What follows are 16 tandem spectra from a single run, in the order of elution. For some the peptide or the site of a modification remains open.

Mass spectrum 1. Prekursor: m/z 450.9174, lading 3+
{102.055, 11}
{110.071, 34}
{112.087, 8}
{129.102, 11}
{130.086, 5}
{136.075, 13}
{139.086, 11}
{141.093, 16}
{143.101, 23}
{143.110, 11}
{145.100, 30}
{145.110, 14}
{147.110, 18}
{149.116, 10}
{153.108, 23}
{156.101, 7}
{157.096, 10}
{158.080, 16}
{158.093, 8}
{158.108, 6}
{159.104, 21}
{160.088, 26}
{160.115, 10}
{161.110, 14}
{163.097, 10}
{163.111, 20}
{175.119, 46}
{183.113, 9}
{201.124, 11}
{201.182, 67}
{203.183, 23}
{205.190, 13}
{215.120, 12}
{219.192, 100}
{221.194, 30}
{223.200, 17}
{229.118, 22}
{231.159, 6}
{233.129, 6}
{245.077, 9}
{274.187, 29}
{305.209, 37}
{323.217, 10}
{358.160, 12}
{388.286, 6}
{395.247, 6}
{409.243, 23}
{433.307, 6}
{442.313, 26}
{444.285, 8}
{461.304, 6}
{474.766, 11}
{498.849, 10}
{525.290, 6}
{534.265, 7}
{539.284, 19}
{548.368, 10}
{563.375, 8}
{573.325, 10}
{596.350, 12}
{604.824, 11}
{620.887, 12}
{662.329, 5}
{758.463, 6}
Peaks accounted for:
m/z 102.055: E immonium
m/z 112.087: R-17 immonium
m/z 158.093: y1-17
m/z 175.119: y1
m/z 231.159: b1^2+
m/z 274.187: y2
m/z 305.209: intact tag
m/z 409.243: b4^2+
m/z 474.766: b5^2+
m/z 534.265: y4
m/z 539.284: b6^2+
m/z 573.325: b2-17
m/z 662.329: y5
Top hit: (itraq8)-REVQMEVR - 99%
Modified residues: an iTRAQ 8-plex tag on the N-terminus; Precursor neutral mass: 1349.730 Da; Stretches of unproven order: E2-V3

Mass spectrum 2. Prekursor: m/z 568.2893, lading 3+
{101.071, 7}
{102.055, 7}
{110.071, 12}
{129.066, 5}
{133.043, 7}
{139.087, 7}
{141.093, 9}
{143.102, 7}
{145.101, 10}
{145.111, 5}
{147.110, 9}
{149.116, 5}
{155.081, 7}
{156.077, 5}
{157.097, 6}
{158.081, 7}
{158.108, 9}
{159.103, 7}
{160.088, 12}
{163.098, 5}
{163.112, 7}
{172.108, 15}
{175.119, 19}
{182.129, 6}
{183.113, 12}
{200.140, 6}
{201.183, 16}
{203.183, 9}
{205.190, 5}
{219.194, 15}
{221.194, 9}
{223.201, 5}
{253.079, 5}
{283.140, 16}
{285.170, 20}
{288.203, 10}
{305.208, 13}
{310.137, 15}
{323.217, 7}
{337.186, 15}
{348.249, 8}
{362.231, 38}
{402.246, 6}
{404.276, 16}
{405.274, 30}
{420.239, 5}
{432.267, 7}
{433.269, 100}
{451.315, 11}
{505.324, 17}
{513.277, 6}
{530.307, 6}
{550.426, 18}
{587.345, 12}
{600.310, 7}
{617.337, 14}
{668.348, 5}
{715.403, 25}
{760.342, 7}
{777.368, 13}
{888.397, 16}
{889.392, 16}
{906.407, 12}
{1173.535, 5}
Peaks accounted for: no assignments
Top hit: unidentified
Precursor neutral mass: 1701.846 Da

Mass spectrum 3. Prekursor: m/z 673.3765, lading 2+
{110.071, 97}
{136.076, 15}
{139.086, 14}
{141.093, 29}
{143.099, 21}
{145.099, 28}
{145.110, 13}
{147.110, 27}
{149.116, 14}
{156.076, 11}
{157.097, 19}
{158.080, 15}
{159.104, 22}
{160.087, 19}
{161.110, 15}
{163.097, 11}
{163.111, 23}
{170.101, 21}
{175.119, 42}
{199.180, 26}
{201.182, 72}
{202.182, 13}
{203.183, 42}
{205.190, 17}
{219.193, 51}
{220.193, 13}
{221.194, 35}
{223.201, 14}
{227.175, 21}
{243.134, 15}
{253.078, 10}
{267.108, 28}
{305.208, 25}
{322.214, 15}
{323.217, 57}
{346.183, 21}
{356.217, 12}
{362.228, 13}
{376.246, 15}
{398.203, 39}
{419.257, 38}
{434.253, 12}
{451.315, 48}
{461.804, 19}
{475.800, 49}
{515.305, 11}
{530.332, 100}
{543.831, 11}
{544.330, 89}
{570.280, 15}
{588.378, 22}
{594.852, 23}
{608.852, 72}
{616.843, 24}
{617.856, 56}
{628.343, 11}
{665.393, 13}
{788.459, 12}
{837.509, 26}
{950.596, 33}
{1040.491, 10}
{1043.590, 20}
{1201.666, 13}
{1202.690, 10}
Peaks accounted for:
m/z 110.071: H immonium
m/z 199.180: a2
m/z 227.175: b2
m/z 356.217: b3
m/z 451.315: y1
m/z 588.378: y2
m/z 616.843: y8^2+
m/z 788.459: y4
Top hit: ILEAMAEHK(itraq8) - 80%
Precursor neutral mass: 1344.738 Da

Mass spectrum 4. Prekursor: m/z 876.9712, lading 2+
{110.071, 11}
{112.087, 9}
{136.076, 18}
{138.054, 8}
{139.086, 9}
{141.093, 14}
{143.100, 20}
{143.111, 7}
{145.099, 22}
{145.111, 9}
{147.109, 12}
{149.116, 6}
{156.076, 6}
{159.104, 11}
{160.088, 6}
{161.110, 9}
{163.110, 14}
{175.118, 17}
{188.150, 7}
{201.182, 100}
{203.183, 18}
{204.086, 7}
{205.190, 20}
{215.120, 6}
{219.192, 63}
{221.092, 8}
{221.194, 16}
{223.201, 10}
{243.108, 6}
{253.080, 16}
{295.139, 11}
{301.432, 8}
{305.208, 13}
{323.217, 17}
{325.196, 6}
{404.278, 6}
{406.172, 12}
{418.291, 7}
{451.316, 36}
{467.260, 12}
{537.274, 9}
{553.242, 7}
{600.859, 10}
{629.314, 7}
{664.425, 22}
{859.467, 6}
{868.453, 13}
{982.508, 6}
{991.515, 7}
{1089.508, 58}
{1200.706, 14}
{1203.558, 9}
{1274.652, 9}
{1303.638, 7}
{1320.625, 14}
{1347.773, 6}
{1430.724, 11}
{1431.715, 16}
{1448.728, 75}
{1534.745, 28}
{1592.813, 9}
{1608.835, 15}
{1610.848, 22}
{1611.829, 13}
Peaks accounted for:
m/z 112.087: R-17 immonium
m/z 136.076: Y immonium
m/z 221.092: b2
m/z 243.108: internal GGQ
m/z 325.196: internal PAR
m/z 406.172: b4
m/z 451.316: y1
m/z 553.242: b5
m/z 600.859: y8^2+
m/z 664.425: y3
m/z 859.467: y5-17
m/z 868.453: precursor-17^2+
m/z 1089.508: b10
m/z 1200.706: y8
m/z 1203.558: b11
m/z 1347.773: y9
Top hit: YGGQFPARPDNVK(itraq8) - 99%
Modified residues: an iTRAQ 8-plex tag on K13; Precursor neutral mass: 1751.928 Da; Stretches of unproven order: Y1-G2, G3-Q4, P6-D10

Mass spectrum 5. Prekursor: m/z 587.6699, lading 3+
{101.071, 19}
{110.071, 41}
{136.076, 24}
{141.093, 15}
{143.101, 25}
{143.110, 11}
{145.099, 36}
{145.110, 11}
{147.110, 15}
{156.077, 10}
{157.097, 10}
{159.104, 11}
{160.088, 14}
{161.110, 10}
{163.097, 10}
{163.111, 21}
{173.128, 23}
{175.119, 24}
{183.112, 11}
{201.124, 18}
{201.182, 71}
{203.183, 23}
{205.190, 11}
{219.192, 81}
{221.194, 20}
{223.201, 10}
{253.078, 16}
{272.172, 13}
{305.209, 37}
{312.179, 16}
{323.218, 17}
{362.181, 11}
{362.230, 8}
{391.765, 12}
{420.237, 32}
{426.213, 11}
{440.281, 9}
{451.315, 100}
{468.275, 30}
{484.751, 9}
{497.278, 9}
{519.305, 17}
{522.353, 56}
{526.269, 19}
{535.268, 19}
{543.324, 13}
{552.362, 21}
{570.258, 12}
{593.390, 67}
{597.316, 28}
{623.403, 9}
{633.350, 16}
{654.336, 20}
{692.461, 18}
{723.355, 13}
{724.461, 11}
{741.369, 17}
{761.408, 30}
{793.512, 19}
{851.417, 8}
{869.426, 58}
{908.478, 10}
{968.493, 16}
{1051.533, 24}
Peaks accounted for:
m/z 101.071: Q immonium
m/z 420.237: b1
m/z 451.315: y1
m/z 519.305: b2
m/z 552.362: y2
m/z 623.403: y3
m/z 633.350: b3
m/z 724.461: y4
m/z 761.408: b4
m/z 908.478: b5
Top hit: (itraq8)-DVNQFQTATK(itraq8) via the M+1 peak - 98%
Modified residues: an iTRAQ 8-plex tag on the N-terminus and an iTRAQ 8-plex tag on K10; Precursor neutral mass: 1759.988 Da (M+1 peak); Stretches of unproven order: none

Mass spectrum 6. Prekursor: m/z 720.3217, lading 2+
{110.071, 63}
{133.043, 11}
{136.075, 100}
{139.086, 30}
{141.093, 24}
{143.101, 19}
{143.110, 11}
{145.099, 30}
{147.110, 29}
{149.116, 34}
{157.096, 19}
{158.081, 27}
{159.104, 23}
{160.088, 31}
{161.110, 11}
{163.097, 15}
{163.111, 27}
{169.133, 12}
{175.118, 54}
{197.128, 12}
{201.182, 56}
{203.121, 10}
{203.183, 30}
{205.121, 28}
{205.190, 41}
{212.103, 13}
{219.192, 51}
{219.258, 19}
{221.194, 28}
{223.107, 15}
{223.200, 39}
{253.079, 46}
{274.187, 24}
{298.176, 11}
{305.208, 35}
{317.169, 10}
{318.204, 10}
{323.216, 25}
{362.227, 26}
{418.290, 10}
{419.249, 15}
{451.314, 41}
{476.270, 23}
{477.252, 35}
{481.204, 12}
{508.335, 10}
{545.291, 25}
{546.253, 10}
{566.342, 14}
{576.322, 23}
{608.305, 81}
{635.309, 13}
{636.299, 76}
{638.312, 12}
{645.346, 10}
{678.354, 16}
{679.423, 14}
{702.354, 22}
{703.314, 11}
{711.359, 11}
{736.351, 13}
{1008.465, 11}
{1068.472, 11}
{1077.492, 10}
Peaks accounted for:
m/z 133.043: C(cam) immonium
m/z 136.075: Y immonium
m/z 305.208: intact tag
m/z 362.227: b1
m/z 477.252: b2
m/z 576.322: b3
m/z 736.351: b4
m/z 1008.465: b7
m/z 1077.492: b8-18
Top hit: (itraq8)-GDVC(cam)TGNSYY - 40%
Precursor neutral mass: 1438.629 Da

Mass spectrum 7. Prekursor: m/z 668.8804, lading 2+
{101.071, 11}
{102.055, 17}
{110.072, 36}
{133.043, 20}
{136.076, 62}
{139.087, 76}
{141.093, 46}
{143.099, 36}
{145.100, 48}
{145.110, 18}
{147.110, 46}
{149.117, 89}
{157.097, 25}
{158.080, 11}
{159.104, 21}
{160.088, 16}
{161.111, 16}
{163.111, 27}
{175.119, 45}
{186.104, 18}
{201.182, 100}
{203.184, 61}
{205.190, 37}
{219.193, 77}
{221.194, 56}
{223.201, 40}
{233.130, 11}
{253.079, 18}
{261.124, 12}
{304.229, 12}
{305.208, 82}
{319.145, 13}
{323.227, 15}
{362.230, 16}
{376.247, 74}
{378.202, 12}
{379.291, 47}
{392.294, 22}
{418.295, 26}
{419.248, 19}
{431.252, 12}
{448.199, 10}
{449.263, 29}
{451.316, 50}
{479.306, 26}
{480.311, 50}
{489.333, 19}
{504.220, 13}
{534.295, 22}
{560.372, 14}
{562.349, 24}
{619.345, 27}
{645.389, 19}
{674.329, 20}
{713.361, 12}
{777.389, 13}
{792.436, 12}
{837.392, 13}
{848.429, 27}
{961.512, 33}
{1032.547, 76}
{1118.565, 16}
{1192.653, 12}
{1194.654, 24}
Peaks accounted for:
m/z 136.076: Y immonium
m/z 376.247: b1
m/z 378.202: y3
m/z 489.333: b2
m/z 560.372: b3
m/z 777.389: y7
m/z 848.429: y8
m/z 961.512: y9
Top hit: (itraq8)-AIAAGDRPYV - 70%
Precursor neutral mass: 1335.746 Da

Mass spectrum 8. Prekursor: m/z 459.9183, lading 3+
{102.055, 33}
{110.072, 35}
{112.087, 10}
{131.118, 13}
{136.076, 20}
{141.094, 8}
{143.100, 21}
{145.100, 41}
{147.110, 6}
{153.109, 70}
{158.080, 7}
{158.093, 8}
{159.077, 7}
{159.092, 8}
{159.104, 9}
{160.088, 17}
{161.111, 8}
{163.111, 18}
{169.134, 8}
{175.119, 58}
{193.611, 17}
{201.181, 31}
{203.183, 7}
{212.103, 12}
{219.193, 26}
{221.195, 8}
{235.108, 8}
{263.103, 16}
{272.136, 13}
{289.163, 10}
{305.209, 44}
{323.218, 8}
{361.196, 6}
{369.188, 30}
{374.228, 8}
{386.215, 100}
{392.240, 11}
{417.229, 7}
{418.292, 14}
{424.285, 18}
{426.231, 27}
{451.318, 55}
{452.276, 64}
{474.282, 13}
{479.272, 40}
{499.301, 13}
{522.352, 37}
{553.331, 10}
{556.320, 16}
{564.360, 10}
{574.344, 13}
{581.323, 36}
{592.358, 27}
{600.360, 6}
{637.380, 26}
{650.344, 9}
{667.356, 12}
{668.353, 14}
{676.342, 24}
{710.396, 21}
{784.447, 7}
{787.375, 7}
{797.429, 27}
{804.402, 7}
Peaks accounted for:
m/z 102.055: E immonium
m/z 112.087: R-17 immonium
m/z 158.093: y1-17
m/z 175.119: y1
m/z 193.611: y3^2+
m/z 212.103: internal AT(-h2o)G
m/z 272.136: y2-17
m/z 289.163: y2
m/z 369.188: y3-17
m/z 386.215: y3
m/z 424.285: a1
m/z 499.301: y4
m/z 553.331: a2
m/z 556.320: y5
m/z 581.323: b2
m/z 650.344: b3-18
m/z 668.353: b3
m/z 710.396: y7
m/z 797.429: y8
Top hit: (itraq8)-FESAT(-h2o)GLPNR - 40% or (itraq8)-FESAT(-h2o)GIPNR - 40%
These differ only by I and L, which have the same mass.
Precursor neutral mass: 1376.733 Da

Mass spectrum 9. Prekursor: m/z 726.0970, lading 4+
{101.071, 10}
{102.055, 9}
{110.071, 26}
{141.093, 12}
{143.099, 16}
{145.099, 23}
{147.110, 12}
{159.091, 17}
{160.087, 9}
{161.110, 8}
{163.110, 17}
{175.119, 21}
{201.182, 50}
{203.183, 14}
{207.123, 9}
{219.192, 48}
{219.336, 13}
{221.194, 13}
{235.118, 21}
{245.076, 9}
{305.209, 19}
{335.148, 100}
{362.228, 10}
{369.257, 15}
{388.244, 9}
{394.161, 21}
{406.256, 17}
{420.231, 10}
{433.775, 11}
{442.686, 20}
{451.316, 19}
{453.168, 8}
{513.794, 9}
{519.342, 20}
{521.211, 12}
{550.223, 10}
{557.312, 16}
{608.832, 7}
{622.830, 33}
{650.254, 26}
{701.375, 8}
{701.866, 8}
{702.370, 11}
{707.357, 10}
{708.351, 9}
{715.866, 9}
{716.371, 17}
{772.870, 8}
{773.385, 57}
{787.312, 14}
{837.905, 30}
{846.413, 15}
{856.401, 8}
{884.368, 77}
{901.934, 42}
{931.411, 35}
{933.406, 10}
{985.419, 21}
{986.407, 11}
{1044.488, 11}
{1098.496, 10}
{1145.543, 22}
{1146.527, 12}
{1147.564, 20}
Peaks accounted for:
m/z 101.071: Q immonium
m/z 102.055: E immonium
m/z 110.071: H immonium
m/z 159.091: W immonium
m/z 175.119: y1
m/z 207.123: internal PH-28
m/z 235.118: internal PH
m/z 245.076: internal DE
m/z 305.209: intact tag
m/z 335.148: y2
m/z 369.257: b1^2+
m/z 394.161: y6^2+
m/z 433.775: b2^2+
m/z 442.686: y7^2+
m/z 453.168: internal HEAD
m/z 513.794: b3^2+
m/z 521.211: y4
m/z 550.223: internal PHEAD
m/z 557.312: b4^2+
m/z 622.830: b5^2+
m/z 650.254: y5
m/z 707.357: b6-17^2+
m/z 715.866: b6^2+
m/z 716.371: b6^2+ M+1
m/z 773.385: b7^2+
m/z 787.312: y6
m/z 837.905: b8^2+
m/z 884.368: y7
m/z 901.934: b9^2+
m/z 985.419: y8
m/z 1098.496: y9
Top hit: (itraq8)-K(itraq8)EC(cam)SMWDEQITPHEADC(cam)R via the M+1 peak - 99%
Modified residues: an iTRAQ 8-plex tag on the N-terminus, an iTRAQ 8-plex tag on K1, carbamidomethylation on C3 and carbamidomethylation on C17; Precursor neutral mass: 2900.359 Da (M+1 peak); Stretches of unproven order: A15-D16

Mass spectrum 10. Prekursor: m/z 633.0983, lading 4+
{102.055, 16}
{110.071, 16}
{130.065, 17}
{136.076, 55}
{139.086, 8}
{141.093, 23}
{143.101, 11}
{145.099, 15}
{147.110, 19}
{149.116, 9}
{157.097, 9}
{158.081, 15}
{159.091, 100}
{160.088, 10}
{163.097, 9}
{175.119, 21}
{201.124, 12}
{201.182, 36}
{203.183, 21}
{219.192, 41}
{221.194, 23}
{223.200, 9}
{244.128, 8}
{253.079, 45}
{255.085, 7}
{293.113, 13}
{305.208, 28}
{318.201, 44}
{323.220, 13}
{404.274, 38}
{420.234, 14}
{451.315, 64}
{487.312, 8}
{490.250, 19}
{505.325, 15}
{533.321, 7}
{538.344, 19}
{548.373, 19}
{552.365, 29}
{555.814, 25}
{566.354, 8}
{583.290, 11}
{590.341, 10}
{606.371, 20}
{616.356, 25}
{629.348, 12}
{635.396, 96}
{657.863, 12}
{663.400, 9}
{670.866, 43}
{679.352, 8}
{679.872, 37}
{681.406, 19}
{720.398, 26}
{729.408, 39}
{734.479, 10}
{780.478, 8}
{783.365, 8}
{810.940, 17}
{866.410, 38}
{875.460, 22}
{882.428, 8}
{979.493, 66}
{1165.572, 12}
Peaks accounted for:
m/z 102.055: E immonium
m/z 136.076: Y immonium
m/z 451.315: y1
m/z 552.365: y2
m/z 555.814: b4^2+
m/z 629.348: b5^2+
m/z 663.400: y3-18
m/z 670.866: b6-18^2+
m/z 679.872: b6^2+
m/z 681.406: y3
m/z 720.398: b7-18^2+
m/z 729.408: b7^2+
m/z 780.478: y4
m/z 810.940: b8^2+
m/z 875.460: b9^2+
Top hit: (itraq8)-K(itraq8)EEDFTVYEVETK(itraq8) - 99%
Modified residues: an iTRAQ 8-plex tag on the N-terminus, an iTRAQ 8-plex tag on K1 and an iTRAQ 8-plex tag on K13; Precursor neutral mass: 2528.364 Da; Stretches of unproven order: K1-D4

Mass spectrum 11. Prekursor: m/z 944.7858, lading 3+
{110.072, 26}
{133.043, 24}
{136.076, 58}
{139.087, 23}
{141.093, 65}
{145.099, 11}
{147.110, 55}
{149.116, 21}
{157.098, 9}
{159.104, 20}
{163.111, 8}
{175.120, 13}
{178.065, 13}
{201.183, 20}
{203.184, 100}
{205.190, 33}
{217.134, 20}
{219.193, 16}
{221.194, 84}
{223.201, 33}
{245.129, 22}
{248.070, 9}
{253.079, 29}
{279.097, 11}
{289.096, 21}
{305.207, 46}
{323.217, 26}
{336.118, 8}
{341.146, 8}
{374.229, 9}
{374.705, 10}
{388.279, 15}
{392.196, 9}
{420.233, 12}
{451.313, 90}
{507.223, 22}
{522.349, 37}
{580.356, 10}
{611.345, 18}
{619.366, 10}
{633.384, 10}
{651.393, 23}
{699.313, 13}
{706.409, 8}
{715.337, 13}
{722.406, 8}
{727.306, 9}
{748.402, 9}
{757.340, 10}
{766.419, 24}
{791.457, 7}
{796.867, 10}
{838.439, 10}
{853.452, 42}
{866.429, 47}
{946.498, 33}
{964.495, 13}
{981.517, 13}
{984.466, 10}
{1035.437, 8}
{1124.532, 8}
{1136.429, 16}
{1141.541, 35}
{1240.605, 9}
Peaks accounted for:
m/z 133.043: a1
m/z 136.076: Y immonium
m/z 248.070: b2
m/z 336.118: internal DGY
m/z 374.705: y4-18^2+
m/z 392.196: internal PFF
m/z 451.313: y1
m/z 507.223: internal PFFD
m/z 522.349: y2
m/z 619.366: internal GEK(itraq8)
m/z 633.384: y3-18
m/z 651.393: y3
m/z 715.337: b10^2+
m/z 727.306: internal PFFDGY
m/z 748.402: y4-18
m/z 766.419: y4
m/z 796.867: b11^2+
m/z 838.439: a5
m/z 853.452: y5
m/z 866.429: b5
m/z 964.495: y6-17
m/z 981.517: y6
m/z 1141.541: y7
m/z 1240.605: y8
Top hit: C(cam)SGEK(itraq8)PFFDGYVC(cam)QSDEAK(itraq8) - 99%
Modified residues: carbamidomethylation on C1, an iTRAQ 8-plex tag on K5, carbamidomethylation on C13 and an iTRAQ 8-plex tag on K19; Precursor neutral mass: 2831.336 Da; Stretches of unproven order: C1-S2, G3-K5, P6-G10

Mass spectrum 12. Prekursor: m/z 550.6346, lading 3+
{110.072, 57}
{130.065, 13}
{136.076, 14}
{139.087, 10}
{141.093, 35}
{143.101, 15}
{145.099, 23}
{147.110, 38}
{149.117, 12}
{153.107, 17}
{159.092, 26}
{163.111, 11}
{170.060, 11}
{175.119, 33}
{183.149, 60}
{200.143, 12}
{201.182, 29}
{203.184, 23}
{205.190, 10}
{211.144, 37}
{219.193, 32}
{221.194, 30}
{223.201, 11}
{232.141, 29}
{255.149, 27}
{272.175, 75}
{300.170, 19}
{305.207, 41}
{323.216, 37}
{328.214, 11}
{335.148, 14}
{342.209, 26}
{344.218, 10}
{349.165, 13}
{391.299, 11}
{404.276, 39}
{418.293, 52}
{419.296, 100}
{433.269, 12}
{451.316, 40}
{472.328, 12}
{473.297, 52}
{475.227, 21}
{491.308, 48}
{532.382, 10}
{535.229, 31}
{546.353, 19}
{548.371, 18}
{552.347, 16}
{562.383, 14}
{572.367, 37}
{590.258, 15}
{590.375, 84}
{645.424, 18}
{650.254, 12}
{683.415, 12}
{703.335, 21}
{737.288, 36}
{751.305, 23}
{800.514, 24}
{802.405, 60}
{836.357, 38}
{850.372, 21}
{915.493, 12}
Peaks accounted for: no assignments
Top hit: no peptide assigned
Precursor neutral mass: 1648.882 Da

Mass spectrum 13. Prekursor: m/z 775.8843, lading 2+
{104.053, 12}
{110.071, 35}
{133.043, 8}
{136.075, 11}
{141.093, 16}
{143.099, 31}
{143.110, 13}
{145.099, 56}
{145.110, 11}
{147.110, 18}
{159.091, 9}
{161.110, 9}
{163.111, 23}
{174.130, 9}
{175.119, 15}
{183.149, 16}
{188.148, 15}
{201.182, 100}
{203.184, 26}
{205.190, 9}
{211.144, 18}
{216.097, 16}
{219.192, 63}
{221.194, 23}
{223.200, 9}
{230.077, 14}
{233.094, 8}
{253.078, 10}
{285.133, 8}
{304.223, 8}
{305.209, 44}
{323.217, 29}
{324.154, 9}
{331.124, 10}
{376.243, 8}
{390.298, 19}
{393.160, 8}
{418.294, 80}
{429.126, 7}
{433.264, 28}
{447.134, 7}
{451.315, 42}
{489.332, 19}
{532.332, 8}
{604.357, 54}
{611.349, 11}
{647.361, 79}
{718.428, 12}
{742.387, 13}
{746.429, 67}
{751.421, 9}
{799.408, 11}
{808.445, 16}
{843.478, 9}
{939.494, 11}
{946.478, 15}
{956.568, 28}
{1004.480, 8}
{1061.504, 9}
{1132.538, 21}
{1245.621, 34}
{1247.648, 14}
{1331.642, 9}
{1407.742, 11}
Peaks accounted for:
m/z 104.053: M immonium
m/z 305.209: intact tag
m/z 433.264: b1
m/z 447.134: y4-17
m/z 532.332: b2
m/z 647.361: b3
m/z 718.428: a4
m/z 746.429: b4
m/z 843.478: b5
m/z 956.568: b6
Top hit: (itraq8)-QVDVPIMTNDD - 98%
Modified residues: an iTRAQ 8-plex tag on the N-terminus; Precursor neutral mass: 1549.754 Da; Stretches of unproven order: M7-D11

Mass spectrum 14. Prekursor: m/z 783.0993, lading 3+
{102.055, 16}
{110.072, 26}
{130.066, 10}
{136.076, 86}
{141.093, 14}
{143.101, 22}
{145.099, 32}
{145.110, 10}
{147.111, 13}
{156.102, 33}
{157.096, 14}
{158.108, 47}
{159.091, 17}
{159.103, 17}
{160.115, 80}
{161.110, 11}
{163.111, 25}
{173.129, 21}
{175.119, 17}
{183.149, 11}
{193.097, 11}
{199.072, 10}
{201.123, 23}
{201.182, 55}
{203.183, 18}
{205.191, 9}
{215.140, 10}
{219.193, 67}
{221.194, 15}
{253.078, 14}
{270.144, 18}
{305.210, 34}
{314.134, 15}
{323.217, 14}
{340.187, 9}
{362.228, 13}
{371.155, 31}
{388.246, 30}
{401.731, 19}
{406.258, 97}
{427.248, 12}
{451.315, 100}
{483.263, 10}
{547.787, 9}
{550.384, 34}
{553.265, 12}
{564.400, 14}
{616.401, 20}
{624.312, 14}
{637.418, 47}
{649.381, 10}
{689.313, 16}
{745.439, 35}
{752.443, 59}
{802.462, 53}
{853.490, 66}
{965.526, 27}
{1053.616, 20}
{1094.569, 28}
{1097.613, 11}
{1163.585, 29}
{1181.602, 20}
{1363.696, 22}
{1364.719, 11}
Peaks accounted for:
m/z 102.055: E immonium
m/z 136.076: Y immonium
m/z 173.129: internal SL-28
m/z 201.123: internal SL
m/z 215.140: internal LT
m/z 340.187: internal PLE
m/z 406.258: b1
m/z 427.248: y5^2+
m/z 451.315: y1
m/z 550.384: y2
m/z 616.401: b3
m/z 637.418: y3
m/z 689.313: internal PLEGYE
m/z 745.439: b4
m/z 752.443: y4
m/z 802.462: b5
m/z 853.490: y5
m/z 965.526: b6
m/z 1053.616: y7
m/z 1094.569: b7
m/z 1163.585: b8-18
m/z 1181.602: b8
m/z 1363.696: b10-18
Top hit: (itraq8)-TPLEGYESLSLTN(deam)SVK(itraq8) - 99%
Modified residues: an iTRAQ 8-plex tag on the N-terminus, deamidation on N13 and an iTRAQ 8-plex tag on K16; Precursor neutral mass: 2346.276 Da; Stretches of unproven order: P2-L3, S10-L11

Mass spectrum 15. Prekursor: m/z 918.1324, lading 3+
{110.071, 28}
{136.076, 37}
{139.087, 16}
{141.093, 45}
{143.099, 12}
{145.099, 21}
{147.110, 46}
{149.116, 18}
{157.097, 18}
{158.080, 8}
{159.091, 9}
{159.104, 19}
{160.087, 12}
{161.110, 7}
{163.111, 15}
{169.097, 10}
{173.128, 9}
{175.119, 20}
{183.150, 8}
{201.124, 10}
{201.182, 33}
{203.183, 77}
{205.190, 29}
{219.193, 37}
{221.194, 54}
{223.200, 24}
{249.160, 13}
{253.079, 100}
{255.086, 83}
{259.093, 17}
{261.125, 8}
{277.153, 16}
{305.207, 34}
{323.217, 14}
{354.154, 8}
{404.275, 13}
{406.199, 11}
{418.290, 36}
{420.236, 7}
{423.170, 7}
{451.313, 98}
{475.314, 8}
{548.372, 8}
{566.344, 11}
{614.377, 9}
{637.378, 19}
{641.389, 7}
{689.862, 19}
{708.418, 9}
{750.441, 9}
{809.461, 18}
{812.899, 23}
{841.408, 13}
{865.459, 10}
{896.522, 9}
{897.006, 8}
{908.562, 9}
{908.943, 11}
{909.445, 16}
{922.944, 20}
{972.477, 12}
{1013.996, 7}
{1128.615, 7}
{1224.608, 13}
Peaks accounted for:
m/z 136.076: Y immonium
m/z 418.290: b1
m/z 451.313: y1
m/z 566.344: y2
m/z 637.378: y3
m/z 689.862: b9^2+
m/z 708.418: y4
m/z 750.441: b4
m/z 809.461: y5
m/z 812.899: b11^2+
m/z 841.408: b12^2+
m/z 865.459: b5
m/z 922.944: b13^2+
m/z 972.477: b14^2+
m/z 1013.996: b15-18^2+
m/z 1128.615: y8
Top hit: (itraq8)-LFNADRLEDMDGYVTAADK(itraq8) - 99%
Modified residues: an iTRAQ 8-plex tag on the N-terminus and an iTRAQ 8-plex tag on K19; Precursor neutral mass: 2751.375 Da; Stretches of unproven order: F2-A4, R6-D9, M10-D11

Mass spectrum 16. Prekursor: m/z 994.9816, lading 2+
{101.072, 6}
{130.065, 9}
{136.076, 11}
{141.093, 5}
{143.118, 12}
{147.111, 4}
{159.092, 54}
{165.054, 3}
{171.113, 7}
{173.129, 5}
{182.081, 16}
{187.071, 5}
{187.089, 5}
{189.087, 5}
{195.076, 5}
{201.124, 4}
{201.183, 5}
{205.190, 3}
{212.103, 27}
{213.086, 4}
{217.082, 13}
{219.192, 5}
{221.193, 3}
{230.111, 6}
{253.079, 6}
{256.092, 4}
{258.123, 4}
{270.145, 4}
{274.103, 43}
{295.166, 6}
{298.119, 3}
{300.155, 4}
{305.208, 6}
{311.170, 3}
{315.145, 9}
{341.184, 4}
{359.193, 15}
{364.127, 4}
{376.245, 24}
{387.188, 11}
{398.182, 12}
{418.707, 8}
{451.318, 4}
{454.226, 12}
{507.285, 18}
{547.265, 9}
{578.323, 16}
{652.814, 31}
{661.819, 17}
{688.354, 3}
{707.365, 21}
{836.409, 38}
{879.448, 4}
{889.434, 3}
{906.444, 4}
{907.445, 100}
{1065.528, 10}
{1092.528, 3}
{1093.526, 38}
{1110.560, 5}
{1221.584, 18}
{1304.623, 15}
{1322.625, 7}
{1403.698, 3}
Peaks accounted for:
m/z 101.072: Q immonium
m/z 136.076: Y immonium
m/z 143.118: internal GL-28
m/z 159.092: W immonium
m/z 171.113: internal GL
m/z 173.129: internal TV-28
m/z 182.081: y1
m/z 187.071: internal EG
m/z 189.087: internal SE-28
m/z 201.124: internal TV
m/z 212.103: internal QT-18
m/z 217.082: internal SE
m/z 230.111: internal QT
m/z 256.092: internal SEG-18
m/z 258.123: internal AW
m/z 274.103: internal SEG
m/z 295.166: y2
m/z 300.155: internal EGL
m/z 305.208: intact tag
m/z 315.145: internal WQ
m/z 376.245: b1
m/z 387.188: internal SEGL
m/z 507.285: b2
m/z 578.323: b3
m/z 707.365: b4
m/z 836.409: b5
m/z 879.448: a6
m/z 889.434: b6-18
m/z 907.445: b6
m/z 1065.528: a7
m/z 1093.526: b7
m/z 1221.584: b8
m/z 1304.623: b9-18
m/z 1322.625: b9
m/z 1403.698: b10-18
Top hit: (itraq8)-AMAEEAWQTVSEGLY - 99%
Modified residues: an iTRAQ 8-plex tag on the N-terminus; Precursor neutral mass: 1987.949 Da; Stretches of unproven order: V10-G13

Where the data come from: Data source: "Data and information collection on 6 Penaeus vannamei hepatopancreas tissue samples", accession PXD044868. The material is from Penaeus vannamei. Sample details: material: hepatopancreas; treatment: white spot syndrome virus infection; time: 12 h post infection. Peptides were produced with trypsin as the protease. The instrument was Q Exactive HF.